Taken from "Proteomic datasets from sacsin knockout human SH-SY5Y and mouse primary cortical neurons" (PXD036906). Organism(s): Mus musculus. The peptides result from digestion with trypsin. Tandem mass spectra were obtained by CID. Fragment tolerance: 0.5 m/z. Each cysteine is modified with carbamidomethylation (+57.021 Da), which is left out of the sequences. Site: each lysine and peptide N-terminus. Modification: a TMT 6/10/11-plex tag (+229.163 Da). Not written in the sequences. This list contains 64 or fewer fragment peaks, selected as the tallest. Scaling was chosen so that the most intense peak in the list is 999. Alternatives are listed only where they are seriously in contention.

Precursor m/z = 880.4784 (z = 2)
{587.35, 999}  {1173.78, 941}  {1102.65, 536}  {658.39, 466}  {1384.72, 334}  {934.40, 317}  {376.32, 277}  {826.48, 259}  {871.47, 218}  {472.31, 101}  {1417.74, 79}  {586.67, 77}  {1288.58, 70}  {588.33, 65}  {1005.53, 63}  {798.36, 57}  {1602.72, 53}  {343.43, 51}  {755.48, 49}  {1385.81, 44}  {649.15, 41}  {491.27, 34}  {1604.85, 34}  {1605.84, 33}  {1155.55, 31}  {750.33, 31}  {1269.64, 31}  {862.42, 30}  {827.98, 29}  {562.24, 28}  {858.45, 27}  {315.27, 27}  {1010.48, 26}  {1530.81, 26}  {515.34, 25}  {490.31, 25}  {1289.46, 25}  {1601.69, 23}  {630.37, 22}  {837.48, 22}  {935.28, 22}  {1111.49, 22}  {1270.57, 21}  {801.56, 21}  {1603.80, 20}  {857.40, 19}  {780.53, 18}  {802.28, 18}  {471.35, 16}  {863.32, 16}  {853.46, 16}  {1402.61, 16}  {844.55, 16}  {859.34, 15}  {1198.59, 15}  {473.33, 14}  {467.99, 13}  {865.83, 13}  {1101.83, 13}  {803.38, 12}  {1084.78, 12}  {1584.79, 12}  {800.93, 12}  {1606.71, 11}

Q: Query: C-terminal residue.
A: Lysine, written K.

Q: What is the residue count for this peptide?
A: The peptide has 13 residues.

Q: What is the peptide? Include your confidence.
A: IEDAPAPSTSADK
Reliability: confident

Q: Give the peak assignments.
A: 315.27 a(1), 343.43 b(1), 376.32 y(1), 472.31 b(2), 491.27 y(2), 562.24 y(3), 587.35 b(3), 588.33 b(3) 13C, 630.37 a(4), 658.39 b(4), 750.33 y(5), 755.48 b(5), 826.48 b(6), 837.48 y(6), 871.47 parent-18^2, 934.40 y(7), 935.28 y(7) 13C, 1005.53 y(8), 1010.48 b(8), 1102.65 y(9), 1111.49 b(9), 1155.55 y(10)-18, 1173.78 y(10), 1269.64 b(11), 1270.57 b(11) 13C, 1288.58 y(11), 1289.46 y(11) 13C, 1384.72 b(12), 1385.81 b(12) 13C, 1417.74 y(12)

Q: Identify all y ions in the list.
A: y1, y2, y3, y5, y6, y7, y8, y9, y10, y11 and y12.

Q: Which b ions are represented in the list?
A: b1, b2, b3, b4, b5, b6, b8, b9, b11 and b12.

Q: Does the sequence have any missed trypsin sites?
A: No.